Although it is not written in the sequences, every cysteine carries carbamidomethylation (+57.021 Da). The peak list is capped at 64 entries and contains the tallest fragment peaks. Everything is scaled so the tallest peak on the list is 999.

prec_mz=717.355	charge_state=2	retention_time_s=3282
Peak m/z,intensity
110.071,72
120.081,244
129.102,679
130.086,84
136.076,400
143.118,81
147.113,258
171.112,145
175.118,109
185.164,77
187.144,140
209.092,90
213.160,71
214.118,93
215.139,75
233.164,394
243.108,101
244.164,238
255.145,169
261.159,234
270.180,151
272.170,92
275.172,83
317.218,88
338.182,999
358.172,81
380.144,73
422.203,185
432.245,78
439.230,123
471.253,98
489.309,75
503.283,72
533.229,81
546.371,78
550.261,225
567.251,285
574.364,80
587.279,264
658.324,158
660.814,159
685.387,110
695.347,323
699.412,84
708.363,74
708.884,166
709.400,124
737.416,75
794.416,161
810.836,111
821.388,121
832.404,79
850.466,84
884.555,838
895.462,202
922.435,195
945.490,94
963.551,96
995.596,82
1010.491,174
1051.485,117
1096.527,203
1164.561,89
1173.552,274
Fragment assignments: y2+ at 338.182 | imm. Y at 136.076 | a2+ at 233.164 | y6+ at 695.347 | y5+ at 567.251 | y10+ at 1173.552 | y10++ at 587.279 | imm. F at 120.081 | b2+ at 261.159 | b10+ at 1096.527 | y8+ at 895.462 | y9+ at 1010.491 | y7+ at 794.416 | y11++ at 660.814 | y8-H2O++ at 439.230 | y1+ at 175.118 | int(KGGD) at 358.172 | int(YDT) at 380.144
Best hit: LFYDTVKGGDYR [99%]
Elemental formula: C66H96N16O20
Cleavages seen: 9 of 11
Precursor neutral mass: 1432.695 Da
Order taken from the database: G8-D10
Probably co-isolated: AVVLETYGSGNAPR, 2+, precursor 717.37. Ions: b2+ at 171.112 | b3+ at 270.180 | y2+ at 272.170 | y7+ at 658.324 | y8+ at 821.388 | y9+ at 922.435 | y10+ at 1051.485 | y11+ at 1164.561

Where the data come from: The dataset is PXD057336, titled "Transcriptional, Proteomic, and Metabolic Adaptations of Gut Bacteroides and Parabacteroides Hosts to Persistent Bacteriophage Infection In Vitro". Digestion protease: trypsin. Precursors were fragmented using HCD; instrument: Orbitrap Exploris 480.